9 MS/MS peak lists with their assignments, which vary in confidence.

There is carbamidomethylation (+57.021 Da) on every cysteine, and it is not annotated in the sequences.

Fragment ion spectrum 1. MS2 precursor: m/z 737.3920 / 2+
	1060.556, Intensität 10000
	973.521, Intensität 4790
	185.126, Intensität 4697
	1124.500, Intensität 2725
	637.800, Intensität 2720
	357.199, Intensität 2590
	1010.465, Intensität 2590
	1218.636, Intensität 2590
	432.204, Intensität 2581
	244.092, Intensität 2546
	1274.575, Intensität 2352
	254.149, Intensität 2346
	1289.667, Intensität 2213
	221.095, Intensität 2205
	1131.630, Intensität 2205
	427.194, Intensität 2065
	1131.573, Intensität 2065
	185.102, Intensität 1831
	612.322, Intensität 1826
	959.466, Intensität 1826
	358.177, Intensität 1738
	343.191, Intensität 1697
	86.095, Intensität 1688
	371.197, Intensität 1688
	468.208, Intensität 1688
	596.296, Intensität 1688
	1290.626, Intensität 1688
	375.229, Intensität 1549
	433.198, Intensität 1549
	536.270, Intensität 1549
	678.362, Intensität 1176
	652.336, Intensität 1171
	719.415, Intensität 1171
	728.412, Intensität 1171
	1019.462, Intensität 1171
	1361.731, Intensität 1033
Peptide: LAASASTQQLQEVK
Chance of being right: 90%
Explained intensity: 38%
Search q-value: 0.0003
From protein: Kinesin-like protein KIF20A (KIF20A, O95235)
Position in protein: 680-693
Neutral mass: 1472.769 Da
Explained peaks:
* 1060.556 = y9
* 973.521 = y8
* 185.126 = b2
* 1218.636 = y11
* 1289.667 = y12
* 1131.573 = y10
* 343.191 = b4
* 86.095 = imm L/I
* 375.229 = y3

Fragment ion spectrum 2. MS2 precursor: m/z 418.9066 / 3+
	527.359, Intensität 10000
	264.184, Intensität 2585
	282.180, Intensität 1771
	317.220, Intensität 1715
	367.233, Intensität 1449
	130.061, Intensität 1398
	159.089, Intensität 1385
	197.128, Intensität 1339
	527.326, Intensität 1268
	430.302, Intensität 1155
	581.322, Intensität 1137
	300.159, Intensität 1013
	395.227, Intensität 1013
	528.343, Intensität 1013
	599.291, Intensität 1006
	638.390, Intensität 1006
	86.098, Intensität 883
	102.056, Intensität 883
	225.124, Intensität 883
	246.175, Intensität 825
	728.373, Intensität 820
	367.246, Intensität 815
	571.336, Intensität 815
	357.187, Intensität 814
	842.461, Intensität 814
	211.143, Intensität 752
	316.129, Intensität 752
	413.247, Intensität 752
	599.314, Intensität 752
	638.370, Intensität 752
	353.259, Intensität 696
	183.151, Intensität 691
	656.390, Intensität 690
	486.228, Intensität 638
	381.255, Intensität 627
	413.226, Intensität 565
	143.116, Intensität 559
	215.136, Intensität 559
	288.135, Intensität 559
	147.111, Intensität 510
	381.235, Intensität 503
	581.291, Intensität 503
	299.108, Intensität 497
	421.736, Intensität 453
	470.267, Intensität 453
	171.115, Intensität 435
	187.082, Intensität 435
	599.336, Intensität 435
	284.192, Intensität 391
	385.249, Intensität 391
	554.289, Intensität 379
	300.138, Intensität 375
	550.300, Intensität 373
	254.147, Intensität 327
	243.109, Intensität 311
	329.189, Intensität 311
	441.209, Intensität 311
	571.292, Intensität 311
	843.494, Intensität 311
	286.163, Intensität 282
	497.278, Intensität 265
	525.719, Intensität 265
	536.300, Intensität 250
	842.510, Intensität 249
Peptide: ELGIWEPLAVK
Chance of being right: 99%
Explained intensity: 59%
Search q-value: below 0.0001
From protein: T-complex protein 1 subunit gamma (CCT3, P49368)
Position in protein: 492-502
Neutral mass: 1253.698 Da
Explained peaks:
* 527.359 = y5
* 264.184 = y5(2+)
* 282.180 = internal-PLA
* 317.220 = y3
* 159.089 = imm W
* 430.302 = y4
* 300.159 = b3
* 395.227 = b4-H2O
* 638.390 = y6-H2O
* 86.098 = imm L/I
* 102.056 = a1
* 225.124 = b2-H2O
* 728.373 = b6
* 842.461 = y7
* 211.143 = internal-PL
* 316.129 = internal-WE
* 413.247 = b4
* 599.314 = b5
* 183.151 = internal-PL-CO
* 656.390 = y6
* 413.226 = parent-NH3(3+)
* 215.136 = a2
* 288.135 = internal-WE-CO
* 147.111 = y1
* 421.736 = y7(2+)
* 171.115 = internal-LG

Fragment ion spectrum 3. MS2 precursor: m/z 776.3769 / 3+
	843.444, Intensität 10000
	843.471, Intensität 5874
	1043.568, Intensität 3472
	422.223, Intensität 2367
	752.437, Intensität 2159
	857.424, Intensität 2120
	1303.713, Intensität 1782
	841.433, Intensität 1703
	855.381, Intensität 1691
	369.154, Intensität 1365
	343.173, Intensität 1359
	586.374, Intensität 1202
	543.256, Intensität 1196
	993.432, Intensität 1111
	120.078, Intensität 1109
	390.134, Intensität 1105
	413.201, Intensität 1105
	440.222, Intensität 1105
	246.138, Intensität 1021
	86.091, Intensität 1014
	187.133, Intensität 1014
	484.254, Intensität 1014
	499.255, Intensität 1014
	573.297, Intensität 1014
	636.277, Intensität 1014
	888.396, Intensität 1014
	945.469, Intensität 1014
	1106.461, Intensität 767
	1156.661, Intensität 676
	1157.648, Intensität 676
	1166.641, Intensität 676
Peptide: RKEDNLSLSCVIGSSGSFSQR
Chance of being right: 60%
Neutral mass: 2326.109 Da
Explained peaks:
* 843.444 = b7
* 1043.568 = b9
* 422.223 = b7(2+)
* 855.381 = y8

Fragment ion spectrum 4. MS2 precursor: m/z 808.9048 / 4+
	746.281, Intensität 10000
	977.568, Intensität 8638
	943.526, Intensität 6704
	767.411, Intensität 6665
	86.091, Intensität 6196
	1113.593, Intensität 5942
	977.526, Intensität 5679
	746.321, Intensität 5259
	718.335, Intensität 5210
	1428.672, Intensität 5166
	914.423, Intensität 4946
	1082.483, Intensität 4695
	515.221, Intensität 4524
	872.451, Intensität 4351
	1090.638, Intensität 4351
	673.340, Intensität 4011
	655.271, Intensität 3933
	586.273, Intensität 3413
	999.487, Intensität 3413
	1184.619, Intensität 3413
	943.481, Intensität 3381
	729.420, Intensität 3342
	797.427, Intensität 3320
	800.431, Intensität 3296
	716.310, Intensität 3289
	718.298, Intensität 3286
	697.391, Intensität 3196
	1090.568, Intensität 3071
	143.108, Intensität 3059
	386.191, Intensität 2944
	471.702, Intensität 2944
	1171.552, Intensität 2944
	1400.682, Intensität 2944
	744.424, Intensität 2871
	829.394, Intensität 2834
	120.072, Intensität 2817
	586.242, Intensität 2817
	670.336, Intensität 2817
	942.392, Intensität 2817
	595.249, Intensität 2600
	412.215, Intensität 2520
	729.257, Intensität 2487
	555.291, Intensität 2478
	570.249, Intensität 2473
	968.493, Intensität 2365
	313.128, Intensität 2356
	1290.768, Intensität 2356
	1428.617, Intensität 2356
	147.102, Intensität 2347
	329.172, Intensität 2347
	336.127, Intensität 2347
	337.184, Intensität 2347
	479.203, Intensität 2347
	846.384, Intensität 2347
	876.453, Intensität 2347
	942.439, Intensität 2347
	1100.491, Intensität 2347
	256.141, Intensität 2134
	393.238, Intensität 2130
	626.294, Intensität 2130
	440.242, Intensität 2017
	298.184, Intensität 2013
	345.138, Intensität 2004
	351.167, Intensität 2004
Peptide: RNEDACPVGTVSAAPWGSSSILPISWAYIK
Chance of being right: 90%
Explained intensity: 27%
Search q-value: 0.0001
From protein: Glycine dehydrogenase (decarboxylating), mitochondrial (GLDC, P23378)
Position in protein: 790-819
Neutral mass: 3231.590 Da
Explained peaks:
* 746.281 = b6
* 767.411 = y6
* 977.526 = y8
* 1428.672 = b14
* 1082.483 = b10-H2O
* 515.221 = b4
* 1090.638 = y9
* 718.298 = a6
* 471.702 = b8(2+)
* 942.392 = b8
* 729.257 = b6-NH3
* 555.291 = internal-PISWA
* 1290.768 = y11
* 1100.491 = b10

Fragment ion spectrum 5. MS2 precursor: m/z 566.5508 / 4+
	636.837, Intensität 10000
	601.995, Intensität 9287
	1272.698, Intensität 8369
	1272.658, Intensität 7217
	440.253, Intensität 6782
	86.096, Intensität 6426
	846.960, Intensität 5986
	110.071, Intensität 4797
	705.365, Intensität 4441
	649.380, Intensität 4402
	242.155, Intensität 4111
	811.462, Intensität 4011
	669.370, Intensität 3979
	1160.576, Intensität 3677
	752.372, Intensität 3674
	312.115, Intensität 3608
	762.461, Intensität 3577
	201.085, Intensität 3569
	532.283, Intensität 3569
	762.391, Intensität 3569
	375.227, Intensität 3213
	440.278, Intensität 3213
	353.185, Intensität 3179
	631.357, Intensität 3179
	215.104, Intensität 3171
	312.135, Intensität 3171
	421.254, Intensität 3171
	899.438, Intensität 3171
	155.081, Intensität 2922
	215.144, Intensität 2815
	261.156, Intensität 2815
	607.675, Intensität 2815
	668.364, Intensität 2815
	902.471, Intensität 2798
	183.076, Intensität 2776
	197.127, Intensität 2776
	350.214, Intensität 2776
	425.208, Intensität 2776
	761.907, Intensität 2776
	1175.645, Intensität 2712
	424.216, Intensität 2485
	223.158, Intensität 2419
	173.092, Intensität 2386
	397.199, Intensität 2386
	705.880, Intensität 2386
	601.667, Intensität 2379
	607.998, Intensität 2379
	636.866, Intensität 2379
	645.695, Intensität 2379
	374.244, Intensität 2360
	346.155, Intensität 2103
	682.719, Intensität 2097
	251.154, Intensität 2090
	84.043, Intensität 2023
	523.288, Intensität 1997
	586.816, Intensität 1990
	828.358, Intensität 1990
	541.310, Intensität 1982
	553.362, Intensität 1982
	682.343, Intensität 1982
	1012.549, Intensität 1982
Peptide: EAELQAVLHPEFHIQFLGGK
Chance of being right: 99%
Explained intensity: 44%
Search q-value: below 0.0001
From protein: FAST kinase domain-containing protein 4 (TBRG4, Q969Z0)
Position in protein: 424-443
Neutral mass: 2262.174 Da
Explained peaks:
* 636.837 = y11(2+)
* 1272.658 = y11
* 86.096 = imm L/I
* 846.960 = y15(2+)
* 110.071 = imm H
* 705.365 = y12(2+)
* 649.380 = y6
* 811.462 = y14(2+)
* 312.115 = b3-H2O
* 762.461 = y7
* 201.085 = b2
* 261.156 = y3
* 607.675 = y16(3+)
* 668.364 = b17(3+)
* 902.471 = y16-NH3(2+)
* 183.076 = b2-H2O
* 425.208 = b4-H2O
* 761.907 = y13(2+)
* 1175.645 = y10
* 223.158 = internal-LH-CO
* 173.092 = a2
* 374.244 = y4
* 251.154 = internal-LH
* 541.310 = y14(3+)

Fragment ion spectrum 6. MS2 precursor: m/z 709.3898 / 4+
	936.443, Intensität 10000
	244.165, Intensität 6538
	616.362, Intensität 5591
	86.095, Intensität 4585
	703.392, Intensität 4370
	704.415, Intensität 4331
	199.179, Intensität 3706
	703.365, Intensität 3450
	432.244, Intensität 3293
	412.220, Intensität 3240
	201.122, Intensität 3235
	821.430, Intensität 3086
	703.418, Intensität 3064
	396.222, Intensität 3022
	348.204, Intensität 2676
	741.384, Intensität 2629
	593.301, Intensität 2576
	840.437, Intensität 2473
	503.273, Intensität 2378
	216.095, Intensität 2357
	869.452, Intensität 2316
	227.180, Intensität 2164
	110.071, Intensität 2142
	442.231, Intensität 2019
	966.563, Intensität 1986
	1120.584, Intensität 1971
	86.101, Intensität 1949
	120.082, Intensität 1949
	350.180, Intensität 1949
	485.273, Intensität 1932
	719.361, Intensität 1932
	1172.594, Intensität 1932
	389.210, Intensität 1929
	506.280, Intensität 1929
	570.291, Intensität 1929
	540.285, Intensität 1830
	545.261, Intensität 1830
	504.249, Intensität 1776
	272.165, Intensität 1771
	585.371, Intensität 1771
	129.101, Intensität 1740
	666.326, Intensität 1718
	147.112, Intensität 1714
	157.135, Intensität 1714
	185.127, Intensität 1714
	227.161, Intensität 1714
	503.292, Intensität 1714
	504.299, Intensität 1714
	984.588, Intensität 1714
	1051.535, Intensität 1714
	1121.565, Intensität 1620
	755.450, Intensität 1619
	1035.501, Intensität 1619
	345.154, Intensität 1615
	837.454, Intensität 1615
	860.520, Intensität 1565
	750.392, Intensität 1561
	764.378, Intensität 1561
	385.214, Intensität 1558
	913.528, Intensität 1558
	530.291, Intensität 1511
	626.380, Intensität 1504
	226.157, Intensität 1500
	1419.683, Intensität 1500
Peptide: ILLSQTTGVAIPLHASSLDDVSLASTPK
Chance of being right: 90%
Explained intensity: 32%
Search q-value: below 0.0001
From protein: Nucleoprotein TPR (TPR, P12270)
Position in protein: 616-643
Neutral mass: 2833.530 Da
Explained peaks:
* 244.165 = y2
* 616.362 = y6
* 86.095 = imm L/I
* 703.392 = y7
* 199.179 = a2
* 432.244 = y4
* 593.301 = internal-PLHASS
* 503.273 = y5
* 869.452 = y17(2+)
* 110.071 = imm H
* 966.563 = b10-H2O
* 485.273 = y5-H2O
* 129.101 = y1-H2O
* 147.112 = y1
* 984.588 = b10
* 764.378 = y15(2+)
* 913.528 = b9

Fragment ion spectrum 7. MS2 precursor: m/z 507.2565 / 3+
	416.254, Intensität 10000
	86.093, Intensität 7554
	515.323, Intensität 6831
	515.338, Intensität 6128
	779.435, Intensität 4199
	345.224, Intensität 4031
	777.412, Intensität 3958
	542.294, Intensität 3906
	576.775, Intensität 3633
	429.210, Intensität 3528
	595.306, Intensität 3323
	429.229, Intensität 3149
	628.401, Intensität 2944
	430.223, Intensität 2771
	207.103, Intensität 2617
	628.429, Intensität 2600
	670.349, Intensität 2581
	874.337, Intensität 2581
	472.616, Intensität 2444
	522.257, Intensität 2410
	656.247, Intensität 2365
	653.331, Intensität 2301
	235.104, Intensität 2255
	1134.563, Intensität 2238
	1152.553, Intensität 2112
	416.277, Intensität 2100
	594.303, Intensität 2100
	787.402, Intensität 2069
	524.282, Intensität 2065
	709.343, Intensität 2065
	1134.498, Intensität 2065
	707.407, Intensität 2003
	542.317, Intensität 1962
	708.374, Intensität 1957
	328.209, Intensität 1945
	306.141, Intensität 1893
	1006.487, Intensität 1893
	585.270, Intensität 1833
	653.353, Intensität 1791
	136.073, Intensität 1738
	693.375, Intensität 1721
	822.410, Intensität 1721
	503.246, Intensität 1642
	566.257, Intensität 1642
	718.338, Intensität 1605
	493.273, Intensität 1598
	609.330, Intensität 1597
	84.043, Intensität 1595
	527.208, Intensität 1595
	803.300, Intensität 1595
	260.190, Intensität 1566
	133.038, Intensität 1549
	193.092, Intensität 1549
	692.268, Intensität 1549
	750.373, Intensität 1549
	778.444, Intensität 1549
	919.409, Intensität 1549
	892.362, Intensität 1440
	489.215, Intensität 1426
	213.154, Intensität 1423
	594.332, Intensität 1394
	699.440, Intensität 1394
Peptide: ETSSTGEEALVAAVR
Chance of being right: 90%
Explained intensity: 27%
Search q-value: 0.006
From protein: Nucleolar protein 6 (NOL6, Q9H6R4)
Position in protein: 650-664
Neutral mass: 1518.748 Da
Explained peaks:
* 416.254 = y4
* 86.093 = imm L/I
* 515.323 = y5
* 345.224 = y3
* 628.401 = y6
* 874.337 = b9-H2O
* 84.043 = imm E-H2O
* 803.300 = b8-H2O
* 692.268 = b7
* 892.362 = b9
* 699.440 = y7

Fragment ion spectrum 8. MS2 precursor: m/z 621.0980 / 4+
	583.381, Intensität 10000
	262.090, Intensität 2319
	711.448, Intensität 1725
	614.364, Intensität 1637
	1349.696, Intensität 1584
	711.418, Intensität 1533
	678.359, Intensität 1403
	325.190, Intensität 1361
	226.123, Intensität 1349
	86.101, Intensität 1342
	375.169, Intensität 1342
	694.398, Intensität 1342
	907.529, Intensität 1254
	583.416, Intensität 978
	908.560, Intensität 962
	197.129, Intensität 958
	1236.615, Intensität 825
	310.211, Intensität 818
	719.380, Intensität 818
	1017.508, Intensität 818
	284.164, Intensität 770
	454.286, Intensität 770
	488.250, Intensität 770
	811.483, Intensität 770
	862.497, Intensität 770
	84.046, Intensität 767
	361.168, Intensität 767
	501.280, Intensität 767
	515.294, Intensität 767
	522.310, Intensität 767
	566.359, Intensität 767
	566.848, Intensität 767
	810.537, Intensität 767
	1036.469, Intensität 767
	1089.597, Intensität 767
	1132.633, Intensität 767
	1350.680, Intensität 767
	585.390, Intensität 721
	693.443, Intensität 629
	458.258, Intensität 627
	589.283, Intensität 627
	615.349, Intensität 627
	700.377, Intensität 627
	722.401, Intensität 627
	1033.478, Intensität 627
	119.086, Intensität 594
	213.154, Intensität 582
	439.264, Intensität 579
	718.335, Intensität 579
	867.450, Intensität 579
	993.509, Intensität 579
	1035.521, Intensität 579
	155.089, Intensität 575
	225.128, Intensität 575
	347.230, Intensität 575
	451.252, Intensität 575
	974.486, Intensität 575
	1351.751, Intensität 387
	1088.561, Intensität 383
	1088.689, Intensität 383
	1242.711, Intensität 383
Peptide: TCLITFKPGAFIPGAPVQPVVLR
Chance of being right: 90%
Explained intensity: 32%
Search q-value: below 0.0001
From protein: Lysophosphatidylcholine acyltransferase 1 (LPCAT1, Q8NF37)
Position in protein: 215-237
Neutral mass: 2480.363 Da
Explained peaks:
* 583.381 = y5
* 262.090 = b2
* 711.448 = y6
* 375.169 = b3
* 454.286 = y8(2+)
* 488.250 = b4
* 566.359 = y5-NH3
* 566.848 = y11(2+)
* 1089.597 = b10

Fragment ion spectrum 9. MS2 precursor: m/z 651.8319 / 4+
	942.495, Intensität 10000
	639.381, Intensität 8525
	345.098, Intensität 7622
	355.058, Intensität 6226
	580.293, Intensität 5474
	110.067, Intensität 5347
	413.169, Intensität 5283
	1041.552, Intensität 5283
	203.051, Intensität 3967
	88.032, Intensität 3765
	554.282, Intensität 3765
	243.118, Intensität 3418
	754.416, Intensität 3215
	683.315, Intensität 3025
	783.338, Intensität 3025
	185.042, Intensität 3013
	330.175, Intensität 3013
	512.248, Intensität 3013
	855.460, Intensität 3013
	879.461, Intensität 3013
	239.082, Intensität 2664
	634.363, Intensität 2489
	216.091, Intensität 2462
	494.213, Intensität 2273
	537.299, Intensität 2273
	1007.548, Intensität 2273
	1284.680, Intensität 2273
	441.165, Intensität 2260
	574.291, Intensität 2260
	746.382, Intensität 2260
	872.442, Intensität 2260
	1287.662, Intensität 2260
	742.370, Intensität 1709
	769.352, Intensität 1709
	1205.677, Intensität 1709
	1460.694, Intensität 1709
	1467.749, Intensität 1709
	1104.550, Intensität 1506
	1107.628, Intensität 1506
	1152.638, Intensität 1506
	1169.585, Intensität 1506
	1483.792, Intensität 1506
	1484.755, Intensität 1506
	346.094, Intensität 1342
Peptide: DDNLVSQLVHSLNQVSTDHIELK
Chance of being right: 90%
Explained intensity: 31%
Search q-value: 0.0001
From protein: Nipped-B-like protein (NIPBL, Q6KC79)
Position in protein: 58-80
Neutral mass: 2603.298 Da
Explained peaks:
* 942.495 = y8
* 639.381 = y5
* 345.098 = b3
* 1041.552 = y9
* 754.416 = y6
* 855.460 = y7
* 441.165 = b4-NH3
* 1104.550 = b10-NH3
* 1483.792 = y13

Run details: Source species: Homo sapiens. Peptides were generated by digestion with trypsin. Run on TripleTOF 5600.